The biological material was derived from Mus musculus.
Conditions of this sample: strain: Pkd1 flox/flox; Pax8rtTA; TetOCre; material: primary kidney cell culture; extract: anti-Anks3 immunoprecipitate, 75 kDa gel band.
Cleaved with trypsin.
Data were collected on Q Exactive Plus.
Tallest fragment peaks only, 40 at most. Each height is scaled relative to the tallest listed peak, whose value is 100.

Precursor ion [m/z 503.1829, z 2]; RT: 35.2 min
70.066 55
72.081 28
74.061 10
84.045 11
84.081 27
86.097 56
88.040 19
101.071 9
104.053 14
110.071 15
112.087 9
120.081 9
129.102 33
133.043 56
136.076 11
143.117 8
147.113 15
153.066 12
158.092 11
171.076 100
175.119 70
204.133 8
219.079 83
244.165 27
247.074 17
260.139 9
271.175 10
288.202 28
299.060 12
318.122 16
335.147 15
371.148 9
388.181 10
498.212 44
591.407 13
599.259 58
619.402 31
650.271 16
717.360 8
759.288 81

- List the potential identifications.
  DMC[+57.0215]TYC[+57.0215]R - 0.99

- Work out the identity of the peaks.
  immonium T at 74.061 | a1 at 88.040 | immonium M at 104.053 | immonium R-NH3 at 112.087 | immonium C(cam) at 133.043 | immonium Y at 136.076 | y1-NH3 at 158.092 | y1 at 175.119 | a2 at 219.079 | b2 at 247.074 | y2-NH3 at 318.122 | y2 at 335.147 | y3 at 498.212 | y4 at 599.259 | y5 at 759.288